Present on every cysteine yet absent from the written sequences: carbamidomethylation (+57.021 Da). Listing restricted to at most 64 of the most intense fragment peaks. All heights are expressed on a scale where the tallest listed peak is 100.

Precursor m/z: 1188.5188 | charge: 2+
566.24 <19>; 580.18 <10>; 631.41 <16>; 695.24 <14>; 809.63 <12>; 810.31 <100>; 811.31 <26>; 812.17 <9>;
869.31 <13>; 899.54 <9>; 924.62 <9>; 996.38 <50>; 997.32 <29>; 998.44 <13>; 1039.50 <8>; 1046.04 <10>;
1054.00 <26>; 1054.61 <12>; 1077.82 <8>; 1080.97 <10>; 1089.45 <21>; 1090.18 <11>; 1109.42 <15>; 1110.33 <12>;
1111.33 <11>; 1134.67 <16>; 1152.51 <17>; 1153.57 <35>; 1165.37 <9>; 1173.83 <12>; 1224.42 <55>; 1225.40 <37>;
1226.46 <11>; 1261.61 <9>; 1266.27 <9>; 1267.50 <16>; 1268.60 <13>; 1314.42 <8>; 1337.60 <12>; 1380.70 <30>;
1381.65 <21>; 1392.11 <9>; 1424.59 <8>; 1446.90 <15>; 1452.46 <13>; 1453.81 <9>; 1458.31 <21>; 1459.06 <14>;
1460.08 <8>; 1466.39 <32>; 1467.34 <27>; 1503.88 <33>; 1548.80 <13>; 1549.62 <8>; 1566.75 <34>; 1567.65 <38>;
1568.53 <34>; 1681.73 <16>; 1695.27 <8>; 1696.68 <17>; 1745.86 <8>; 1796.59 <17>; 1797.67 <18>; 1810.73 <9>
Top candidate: VVAFYTQDDIDLWDECCAR (very strong)
Modified residues: only the fixed ones | Chemical formula: C103H150N26O35S2 | Precursor mass error: +1.4 ppm | Intensity explained: 61% | Bond coverage: 12 of 18 | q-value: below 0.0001 | Stretches of unproven order: F4-Y5, T6-Q7, C16-R19
What each peak is: {"566.24": "y4", "695.24": "y5", "810.31": "y6", "996.38": "y7", "1109.42": "y8", "1224.42": "y9", "1337.60": "y10", "1452.46": "y11", "1567.65": "y12", "1796.59": "y14", "1054.00": "y16++", "1089.45": "y17++", "580.18": "b5", "1039.50": "b9", "1152.51": "b10", "1267.50": "b11", "1380.70": "b12", "1566.75": "b13", "1681.73": "b14", "1810.73": "b15", "1548.80": "b13-H2O", "811.31": "y6 13C", "997.32": "y7 13C", "1110.33": "y8 13C", "1225.40": "y9 13C", "1268.60": "b11 13C", "1381.65": "b12 13C", "1568.53": "y12 13C", "1797.67": "y14 13C"}

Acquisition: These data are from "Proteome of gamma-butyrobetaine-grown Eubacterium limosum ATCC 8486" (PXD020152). Source organism: Eubacterium limosum. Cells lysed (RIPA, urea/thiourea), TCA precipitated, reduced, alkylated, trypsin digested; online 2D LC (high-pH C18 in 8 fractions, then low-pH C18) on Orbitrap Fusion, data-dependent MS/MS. Sample details: strain: ATCC 8486; genome: CP019962.1; material: cells; treatment: gamma-butyrobetaine as growth substrate; dose: 50 mM; medium: defined anaerobic low salt medium. Proteins were cut into peptides with trypsin. Note that the instrument was Orbitrap Fusion. Fragments were measured at unit resolution, so match them within 0.5 m/z.